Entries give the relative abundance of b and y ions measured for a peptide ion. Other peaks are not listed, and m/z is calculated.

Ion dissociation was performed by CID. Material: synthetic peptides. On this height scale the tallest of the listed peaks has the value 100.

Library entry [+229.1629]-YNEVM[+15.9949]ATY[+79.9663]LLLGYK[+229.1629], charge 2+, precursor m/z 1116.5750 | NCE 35
376.276 55 y1+
393.234 16 b1+
507.276 23 b2+
539.339 25 y2+
589.825 2 y7++
596.361 100 y3+
636.319 64 b3+
640.349 6 y8++
709.445 58 y4+
735.387 76 b4+
749.385 6 y10++
798.919 3 y11++
822.529 33 y5+
863.440 9 y12++
882.423 36 b5+
920.462 6 y13++
935.613 38 y6+
953.460 45 b6+
1054.508 55 b7+
1178.642 17 y7+
1279.690 26 y8+
1297.537 14 b8+
1350.727 39 y9+
1410.621 17 b9+
1497.763 25 y10+
1523.705 29 b10+
1596.831 16 y11+
1636.790 34 b11+
1693.811 10 b12+
1725.874 4 y12+
1839.917 12 y13+
1856.874 16 b13+

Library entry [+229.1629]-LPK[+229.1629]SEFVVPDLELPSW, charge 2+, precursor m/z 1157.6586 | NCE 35
343.254 3 b1+
389.182 6 y3+
502.266 4 y4+
679.926 47 b8++
728.452 2 b9++
744.393 1 y6+
785.966 44 b10++
797.565 2 b3+
842.508 15 b11++
884.597 3 b4+
907.029 88 b12++
956.472 17 y8+
963.571 100 b13++
986.535 1 y15++
1012.098 2 b14++
1013.640 6 b5+
1055.541 11 y9+
1160.708 2 b6+
1259.776 20 b7+
1358.845 70 b8+
1570.925 7 b10+
1684.009 2 b11+
1813.051 6 b12+
1926.135 12 b13+
1972.063 2 y15+

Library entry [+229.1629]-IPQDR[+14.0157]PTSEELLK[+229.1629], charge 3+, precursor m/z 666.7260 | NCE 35
343.254 18 b1+
376.276 9 y1+
427.258 3 b5++
489.360 8 y2+
526.309 2 b7++
568.366 3 b3+
569.825 2 b8++
573.334 2 y8++
602.444 9 y3+
634.346 13 b9++
658.393 19 y9++
683.393 14 b4+
698.867 7 b10++
715.906 1 y10++
731.486 6 y4+
755.409 5 b11++
811.951 5 b12++
828.462 100 y12++
860.529 2 y5+
947.561 2 y6+
1048.609 1 y7+
1145.661 5 y8+

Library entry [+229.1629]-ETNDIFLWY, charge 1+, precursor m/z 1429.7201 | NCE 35
574.303 2 b3+
689.330 49 b4+
802.414 30 b5+
949.483 58 b6+
1062.567 100 b7+
1248.646 61 b8+

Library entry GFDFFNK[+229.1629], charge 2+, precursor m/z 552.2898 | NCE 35
205.097 1 b2+
320.124 6 b3+
376.276 10 y1+
392.731 2 y4++
450.245 5 y5++
467.193 7 b4+
490.319 26 y2+
523.779 100 y6++
614.261 13 b5+
637.387 20 y3+
728.304 3 b6+
784.456 4 y4+
899.482 2 y5+

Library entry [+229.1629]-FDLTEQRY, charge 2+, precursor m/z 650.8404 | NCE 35
338.182 3 y2+
377.239 10 b1+
466.241 95 y3+
492.266 84 b2+
560.303 60 b7++
595.283 5 y4+
605.350 18 b3+
696.331 9 y5+
706.397 21 b4+
809.415 77 y6+
835.440 100 b5+
924.442 15 y7+
963.498 13 b6+